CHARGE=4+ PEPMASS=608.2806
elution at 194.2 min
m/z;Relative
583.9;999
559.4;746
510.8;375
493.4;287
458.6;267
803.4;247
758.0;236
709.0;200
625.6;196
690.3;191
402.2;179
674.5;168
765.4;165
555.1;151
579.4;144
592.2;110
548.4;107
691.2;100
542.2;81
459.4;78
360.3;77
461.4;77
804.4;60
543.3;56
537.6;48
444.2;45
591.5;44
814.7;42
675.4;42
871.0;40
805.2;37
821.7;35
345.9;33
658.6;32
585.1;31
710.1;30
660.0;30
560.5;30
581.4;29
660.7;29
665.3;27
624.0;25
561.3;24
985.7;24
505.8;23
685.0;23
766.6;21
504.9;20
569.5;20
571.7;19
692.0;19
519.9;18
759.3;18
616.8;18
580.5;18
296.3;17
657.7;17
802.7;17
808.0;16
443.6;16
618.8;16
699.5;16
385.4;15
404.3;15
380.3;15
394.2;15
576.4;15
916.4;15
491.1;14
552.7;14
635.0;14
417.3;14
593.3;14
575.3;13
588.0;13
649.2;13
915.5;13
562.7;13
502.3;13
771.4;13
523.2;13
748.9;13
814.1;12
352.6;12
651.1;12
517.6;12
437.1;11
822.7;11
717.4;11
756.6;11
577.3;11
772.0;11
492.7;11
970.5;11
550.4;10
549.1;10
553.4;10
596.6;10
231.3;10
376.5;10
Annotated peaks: 360.3 [y3+]; 461.4 [y4+]; 592.2 [y5+]; 674.5 [y12++]; 690.3 [b4+]; 803.4 [b5+]; 402.2 [b5++]; 444.2 [y4-NH3+]; 709.0 [y13-H3PO4++]; 765.4 [y14-H3PO4++]; 458.6 [y8++ or b6++]; 625.6 [y12-H3PO4++ or y11++]; 758.0 [y13++ or b12-H3PO4++]; 583.9 [p-H3PO4++++]; 593.3 [y5+ iso1]; 691.2 [b4+ iso1]; 804.4 [b5+ iso1]
Peptide: [TMT6plex]-SPFEIIS[Phospho]PPAS[Phospho]PPEMTGQR - 0.99
PTMs: a TMT 6/10/11-plex tag on the N-terminus, phosphorylation on S7 and phosphorylation on S11
Precursor mass error: -0.4 ppm
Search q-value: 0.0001
Protein: Microtubule-associated protein 1A (Map1a, Q9QYR6)
Position in protein: 1762-1780
Residues the ladder does not order: S1-E4, I6-S7, P8-E14, G17-R19

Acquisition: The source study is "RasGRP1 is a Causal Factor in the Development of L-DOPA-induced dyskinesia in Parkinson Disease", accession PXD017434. The sample derives from Mus musculus. The sample: material: striatum; treatment: L-DOPA; extract: phosphopeptide enrichment (Fe-NTA). Enzyme used for proteolysis: trypsin. The peptide ions were fragmented by CID; the mass spectrometer was Orbitrap Fusion. Fragments were measured at unit resolution, so match them within 0.5 m/z.